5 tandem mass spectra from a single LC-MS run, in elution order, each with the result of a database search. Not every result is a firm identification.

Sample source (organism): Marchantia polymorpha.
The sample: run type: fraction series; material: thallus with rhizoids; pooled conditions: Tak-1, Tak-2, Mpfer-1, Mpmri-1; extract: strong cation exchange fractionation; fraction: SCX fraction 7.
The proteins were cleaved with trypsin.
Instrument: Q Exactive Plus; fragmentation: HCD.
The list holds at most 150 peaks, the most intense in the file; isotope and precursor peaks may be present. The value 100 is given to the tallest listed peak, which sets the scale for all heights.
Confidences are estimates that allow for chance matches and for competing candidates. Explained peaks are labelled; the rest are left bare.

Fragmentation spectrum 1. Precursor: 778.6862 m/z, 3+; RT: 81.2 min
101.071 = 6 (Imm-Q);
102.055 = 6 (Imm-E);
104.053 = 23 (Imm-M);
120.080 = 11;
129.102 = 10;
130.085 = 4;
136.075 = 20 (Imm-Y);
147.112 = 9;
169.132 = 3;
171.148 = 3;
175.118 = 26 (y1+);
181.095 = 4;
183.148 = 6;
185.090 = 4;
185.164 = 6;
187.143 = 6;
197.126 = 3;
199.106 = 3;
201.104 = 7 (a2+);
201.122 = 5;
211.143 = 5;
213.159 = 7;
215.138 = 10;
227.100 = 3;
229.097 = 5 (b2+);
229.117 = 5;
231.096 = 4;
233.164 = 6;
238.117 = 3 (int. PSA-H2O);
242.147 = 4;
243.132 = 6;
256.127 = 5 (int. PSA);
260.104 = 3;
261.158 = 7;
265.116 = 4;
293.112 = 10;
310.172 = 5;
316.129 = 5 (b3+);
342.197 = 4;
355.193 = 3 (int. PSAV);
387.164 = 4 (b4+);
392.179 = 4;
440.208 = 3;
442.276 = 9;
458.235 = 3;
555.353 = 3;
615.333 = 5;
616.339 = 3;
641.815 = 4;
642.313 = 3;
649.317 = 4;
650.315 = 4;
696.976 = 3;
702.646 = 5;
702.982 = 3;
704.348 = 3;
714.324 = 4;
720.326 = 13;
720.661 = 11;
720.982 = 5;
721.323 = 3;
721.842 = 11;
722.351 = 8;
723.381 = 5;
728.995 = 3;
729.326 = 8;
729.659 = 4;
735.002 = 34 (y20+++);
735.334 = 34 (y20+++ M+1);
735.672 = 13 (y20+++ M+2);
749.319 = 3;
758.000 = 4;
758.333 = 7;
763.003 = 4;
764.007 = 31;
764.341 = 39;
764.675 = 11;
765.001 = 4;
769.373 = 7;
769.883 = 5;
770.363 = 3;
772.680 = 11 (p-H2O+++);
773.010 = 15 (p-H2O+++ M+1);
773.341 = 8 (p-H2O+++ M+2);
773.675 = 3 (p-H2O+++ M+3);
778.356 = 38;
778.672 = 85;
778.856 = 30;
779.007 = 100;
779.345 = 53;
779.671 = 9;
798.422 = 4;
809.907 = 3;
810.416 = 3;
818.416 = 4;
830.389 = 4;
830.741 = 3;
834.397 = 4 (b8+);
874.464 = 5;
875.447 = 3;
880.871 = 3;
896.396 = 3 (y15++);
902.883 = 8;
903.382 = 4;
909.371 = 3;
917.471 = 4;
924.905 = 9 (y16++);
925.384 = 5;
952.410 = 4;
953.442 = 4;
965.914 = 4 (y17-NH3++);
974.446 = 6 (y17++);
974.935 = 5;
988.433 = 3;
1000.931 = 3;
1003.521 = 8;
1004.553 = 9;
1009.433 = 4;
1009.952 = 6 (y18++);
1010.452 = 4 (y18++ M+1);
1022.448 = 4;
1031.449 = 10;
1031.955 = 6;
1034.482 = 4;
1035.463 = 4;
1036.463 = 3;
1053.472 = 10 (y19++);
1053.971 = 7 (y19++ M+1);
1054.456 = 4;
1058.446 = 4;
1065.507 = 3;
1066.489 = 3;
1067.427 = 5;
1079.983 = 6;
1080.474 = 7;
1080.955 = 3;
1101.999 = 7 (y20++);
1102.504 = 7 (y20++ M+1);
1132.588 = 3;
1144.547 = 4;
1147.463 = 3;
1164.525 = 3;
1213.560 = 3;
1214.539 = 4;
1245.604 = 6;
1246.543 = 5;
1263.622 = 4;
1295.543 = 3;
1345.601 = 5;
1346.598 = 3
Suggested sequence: MPSAVGYQPTLSTEMGTLQER + a calcium ion in place of two protons (+37.947 Da) (site open) - long shot

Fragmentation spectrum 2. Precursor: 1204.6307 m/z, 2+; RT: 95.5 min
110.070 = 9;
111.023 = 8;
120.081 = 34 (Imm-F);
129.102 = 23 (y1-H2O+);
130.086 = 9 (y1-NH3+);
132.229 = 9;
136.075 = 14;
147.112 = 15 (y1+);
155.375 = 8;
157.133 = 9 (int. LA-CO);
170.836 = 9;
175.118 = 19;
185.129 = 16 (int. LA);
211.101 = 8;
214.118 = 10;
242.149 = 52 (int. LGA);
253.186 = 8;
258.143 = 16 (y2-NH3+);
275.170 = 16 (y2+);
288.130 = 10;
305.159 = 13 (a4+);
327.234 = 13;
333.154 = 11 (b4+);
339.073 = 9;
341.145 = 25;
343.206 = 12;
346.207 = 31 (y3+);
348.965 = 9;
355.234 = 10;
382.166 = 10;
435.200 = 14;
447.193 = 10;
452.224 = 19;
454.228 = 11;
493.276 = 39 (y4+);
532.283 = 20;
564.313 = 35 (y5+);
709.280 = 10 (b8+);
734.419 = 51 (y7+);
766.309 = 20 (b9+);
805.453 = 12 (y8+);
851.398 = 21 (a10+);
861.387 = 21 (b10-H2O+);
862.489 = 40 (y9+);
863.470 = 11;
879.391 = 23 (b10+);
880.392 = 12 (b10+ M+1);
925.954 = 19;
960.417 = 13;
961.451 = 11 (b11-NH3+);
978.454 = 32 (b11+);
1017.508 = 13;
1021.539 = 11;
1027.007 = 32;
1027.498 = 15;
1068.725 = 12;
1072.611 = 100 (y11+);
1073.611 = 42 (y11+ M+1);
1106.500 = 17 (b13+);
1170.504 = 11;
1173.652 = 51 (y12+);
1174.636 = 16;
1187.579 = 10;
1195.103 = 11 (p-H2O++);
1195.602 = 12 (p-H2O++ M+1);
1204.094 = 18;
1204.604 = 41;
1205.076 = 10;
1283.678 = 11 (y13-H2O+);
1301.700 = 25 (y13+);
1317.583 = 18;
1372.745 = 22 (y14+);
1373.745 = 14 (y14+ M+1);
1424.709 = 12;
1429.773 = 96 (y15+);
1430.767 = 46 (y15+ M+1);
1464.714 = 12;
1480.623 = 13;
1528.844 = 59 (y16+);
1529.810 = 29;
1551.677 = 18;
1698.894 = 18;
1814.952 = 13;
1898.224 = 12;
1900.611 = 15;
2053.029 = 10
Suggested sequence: AGGFFGGN[Deamidated]GIVGAQTPLGAGLAFAQK via the M+1 peak - very likely
Monoisotopic mass: 2406.2332 Da

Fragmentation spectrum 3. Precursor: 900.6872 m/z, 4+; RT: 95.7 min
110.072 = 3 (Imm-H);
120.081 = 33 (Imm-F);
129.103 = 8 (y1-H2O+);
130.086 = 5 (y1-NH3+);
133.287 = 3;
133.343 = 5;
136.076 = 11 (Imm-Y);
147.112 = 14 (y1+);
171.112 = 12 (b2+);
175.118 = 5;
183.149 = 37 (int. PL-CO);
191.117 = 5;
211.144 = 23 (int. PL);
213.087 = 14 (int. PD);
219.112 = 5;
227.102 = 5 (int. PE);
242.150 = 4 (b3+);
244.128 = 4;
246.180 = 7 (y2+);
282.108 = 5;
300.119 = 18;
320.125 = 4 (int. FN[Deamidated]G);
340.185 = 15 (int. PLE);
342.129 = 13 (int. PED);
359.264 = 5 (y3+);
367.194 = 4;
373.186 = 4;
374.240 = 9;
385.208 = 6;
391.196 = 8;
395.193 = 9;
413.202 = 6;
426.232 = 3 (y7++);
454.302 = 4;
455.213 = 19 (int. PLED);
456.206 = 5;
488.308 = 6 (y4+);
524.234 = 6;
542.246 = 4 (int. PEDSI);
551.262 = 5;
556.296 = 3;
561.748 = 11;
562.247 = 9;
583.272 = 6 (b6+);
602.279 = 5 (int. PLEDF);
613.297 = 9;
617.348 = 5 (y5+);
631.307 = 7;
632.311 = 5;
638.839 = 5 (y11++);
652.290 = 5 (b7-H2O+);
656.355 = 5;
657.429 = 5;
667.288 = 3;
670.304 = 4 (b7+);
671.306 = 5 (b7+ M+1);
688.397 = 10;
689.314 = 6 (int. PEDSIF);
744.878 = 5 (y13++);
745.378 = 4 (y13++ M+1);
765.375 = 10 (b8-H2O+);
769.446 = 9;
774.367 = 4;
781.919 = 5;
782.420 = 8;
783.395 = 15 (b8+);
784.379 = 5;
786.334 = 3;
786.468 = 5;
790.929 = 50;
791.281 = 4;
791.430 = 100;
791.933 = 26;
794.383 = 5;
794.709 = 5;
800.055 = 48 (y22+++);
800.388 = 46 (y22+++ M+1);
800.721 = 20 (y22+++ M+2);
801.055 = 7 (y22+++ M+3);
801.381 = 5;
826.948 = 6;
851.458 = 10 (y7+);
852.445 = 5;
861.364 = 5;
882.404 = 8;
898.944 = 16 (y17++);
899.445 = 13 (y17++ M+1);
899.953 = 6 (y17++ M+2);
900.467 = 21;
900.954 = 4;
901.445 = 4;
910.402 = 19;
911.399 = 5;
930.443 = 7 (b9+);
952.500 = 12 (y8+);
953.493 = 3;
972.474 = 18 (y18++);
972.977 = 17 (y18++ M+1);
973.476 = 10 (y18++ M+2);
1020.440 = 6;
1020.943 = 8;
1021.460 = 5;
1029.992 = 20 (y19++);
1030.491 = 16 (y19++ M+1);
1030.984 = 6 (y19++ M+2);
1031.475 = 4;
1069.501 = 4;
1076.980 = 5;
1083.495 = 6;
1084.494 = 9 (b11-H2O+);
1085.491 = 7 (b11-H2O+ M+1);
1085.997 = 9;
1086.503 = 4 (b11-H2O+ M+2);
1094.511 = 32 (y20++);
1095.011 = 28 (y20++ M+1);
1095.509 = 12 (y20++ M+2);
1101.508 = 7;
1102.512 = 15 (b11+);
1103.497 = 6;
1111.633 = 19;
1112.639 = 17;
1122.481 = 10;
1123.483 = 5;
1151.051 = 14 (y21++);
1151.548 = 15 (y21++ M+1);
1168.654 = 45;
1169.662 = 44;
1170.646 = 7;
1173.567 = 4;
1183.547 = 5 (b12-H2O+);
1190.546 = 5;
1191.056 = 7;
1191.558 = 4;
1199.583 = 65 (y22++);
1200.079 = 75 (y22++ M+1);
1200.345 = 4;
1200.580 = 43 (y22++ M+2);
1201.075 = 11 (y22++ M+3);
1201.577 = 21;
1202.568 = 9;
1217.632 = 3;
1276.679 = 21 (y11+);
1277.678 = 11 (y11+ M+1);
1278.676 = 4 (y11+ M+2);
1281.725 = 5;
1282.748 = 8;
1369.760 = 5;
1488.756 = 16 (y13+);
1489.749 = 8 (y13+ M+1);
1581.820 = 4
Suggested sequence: LGAPEDSIFN[Deamidated]GVPLEDFGGGHPDPNLTYAEELVK via the M+1 peak - likely; or LGAPEDSIFNGVPLEDFGGGHPDPNLTYAEELVK via the M+2 peak - long shot
A deamidated peptide is hard to tell from a heavier isotope of the unmodified one.

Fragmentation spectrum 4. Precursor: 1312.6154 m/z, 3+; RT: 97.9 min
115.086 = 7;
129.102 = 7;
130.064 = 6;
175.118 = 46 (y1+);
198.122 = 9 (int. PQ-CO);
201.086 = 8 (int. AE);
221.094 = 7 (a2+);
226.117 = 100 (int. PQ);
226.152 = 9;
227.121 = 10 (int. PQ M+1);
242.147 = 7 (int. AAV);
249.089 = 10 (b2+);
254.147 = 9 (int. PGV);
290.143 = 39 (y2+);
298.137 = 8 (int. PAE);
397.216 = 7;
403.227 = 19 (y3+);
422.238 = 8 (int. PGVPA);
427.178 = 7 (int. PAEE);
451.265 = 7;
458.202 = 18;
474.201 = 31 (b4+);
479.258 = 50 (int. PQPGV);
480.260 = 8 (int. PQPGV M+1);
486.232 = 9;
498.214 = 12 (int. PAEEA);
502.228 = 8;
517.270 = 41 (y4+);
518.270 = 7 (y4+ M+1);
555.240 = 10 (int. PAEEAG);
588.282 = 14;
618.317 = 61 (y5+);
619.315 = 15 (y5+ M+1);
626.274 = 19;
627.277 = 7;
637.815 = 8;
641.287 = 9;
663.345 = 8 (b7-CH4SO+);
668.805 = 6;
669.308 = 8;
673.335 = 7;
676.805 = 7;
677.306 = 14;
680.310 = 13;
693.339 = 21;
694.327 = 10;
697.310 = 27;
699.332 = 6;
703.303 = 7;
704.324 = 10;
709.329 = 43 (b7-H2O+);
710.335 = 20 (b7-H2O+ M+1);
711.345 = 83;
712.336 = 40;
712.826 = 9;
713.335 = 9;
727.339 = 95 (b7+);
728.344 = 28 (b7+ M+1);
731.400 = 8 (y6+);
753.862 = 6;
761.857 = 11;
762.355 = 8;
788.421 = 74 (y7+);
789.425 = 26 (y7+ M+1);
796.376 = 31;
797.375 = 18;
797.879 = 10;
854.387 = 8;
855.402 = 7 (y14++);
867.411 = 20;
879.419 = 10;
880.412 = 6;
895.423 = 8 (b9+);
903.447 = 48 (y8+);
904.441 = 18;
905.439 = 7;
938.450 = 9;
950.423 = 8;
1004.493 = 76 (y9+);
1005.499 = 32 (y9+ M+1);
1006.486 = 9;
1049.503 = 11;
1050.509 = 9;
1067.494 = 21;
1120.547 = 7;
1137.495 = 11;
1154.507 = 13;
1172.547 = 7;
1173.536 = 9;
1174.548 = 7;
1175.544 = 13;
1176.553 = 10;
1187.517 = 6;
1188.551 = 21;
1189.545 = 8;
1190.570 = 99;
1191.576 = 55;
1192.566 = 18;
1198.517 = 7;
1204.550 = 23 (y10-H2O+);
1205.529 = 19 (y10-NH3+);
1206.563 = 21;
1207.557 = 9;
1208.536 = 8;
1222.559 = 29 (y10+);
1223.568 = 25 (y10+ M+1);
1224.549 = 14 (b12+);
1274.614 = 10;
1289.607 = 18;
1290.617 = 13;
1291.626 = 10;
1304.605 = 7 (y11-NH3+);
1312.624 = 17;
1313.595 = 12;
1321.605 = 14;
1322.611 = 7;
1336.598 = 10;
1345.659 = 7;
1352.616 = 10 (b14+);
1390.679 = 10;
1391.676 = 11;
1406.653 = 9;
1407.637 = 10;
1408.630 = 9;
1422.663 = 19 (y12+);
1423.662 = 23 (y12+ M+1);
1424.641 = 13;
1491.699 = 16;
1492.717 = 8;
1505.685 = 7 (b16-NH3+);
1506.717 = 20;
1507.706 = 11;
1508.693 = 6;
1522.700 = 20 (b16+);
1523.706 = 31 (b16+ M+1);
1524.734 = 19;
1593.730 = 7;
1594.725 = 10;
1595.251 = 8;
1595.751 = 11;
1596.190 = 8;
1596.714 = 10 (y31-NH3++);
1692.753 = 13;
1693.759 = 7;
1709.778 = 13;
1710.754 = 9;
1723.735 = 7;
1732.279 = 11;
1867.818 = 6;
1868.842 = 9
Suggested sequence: M[Oxidation]TPQPGVPAEEAGAAVAAESSTGTWTTVW[Dioxidation]TDGLTNLDR - likely; or MTPQP[Oxidation]GVPAEEAGAAVAAESSTGTWTTVW[Dioxidation]TDGLTNLDR - long shot
Same sequence; the site is what is uncertain.

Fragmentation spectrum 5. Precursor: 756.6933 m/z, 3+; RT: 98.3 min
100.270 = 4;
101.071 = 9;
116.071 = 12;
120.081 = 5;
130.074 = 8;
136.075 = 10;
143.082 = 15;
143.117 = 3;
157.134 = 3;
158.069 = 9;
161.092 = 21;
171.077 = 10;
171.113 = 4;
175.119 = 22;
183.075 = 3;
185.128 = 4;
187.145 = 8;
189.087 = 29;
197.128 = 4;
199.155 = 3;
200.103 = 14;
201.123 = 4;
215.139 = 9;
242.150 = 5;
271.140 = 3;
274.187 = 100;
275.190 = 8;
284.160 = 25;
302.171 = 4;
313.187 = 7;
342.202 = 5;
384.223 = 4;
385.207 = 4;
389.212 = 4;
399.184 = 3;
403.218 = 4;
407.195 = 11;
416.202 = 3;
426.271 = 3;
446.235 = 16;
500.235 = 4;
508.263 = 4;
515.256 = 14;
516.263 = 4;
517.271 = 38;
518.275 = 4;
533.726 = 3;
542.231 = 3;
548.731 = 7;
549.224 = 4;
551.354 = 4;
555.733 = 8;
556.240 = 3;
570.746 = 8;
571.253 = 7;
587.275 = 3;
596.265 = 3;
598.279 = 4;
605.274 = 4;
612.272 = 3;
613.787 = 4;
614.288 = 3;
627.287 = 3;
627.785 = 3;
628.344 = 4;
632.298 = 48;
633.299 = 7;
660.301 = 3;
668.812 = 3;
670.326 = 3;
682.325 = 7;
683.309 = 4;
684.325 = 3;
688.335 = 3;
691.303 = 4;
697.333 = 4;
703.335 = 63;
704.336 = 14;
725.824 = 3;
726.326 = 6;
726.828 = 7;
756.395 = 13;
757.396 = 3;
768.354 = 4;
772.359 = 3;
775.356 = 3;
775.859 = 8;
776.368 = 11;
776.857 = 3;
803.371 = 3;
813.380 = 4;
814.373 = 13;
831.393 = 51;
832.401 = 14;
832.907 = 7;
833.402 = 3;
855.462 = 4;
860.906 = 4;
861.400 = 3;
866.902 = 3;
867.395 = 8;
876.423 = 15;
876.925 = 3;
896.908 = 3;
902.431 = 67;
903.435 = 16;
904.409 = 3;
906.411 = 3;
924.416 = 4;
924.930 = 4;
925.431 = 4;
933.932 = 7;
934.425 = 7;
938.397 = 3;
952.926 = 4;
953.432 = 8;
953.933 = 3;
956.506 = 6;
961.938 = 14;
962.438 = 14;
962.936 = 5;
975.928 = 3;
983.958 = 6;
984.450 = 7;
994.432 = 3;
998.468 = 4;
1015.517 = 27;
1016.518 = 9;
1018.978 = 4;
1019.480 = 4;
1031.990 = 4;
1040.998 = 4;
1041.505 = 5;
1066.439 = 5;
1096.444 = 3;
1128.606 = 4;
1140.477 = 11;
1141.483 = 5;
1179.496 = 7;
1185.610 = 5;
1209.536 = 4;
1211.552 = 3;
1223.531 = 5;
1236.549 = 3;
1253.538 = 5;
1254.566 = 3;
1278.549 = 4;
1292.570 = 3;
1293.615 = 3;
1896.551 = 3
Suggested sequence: unknown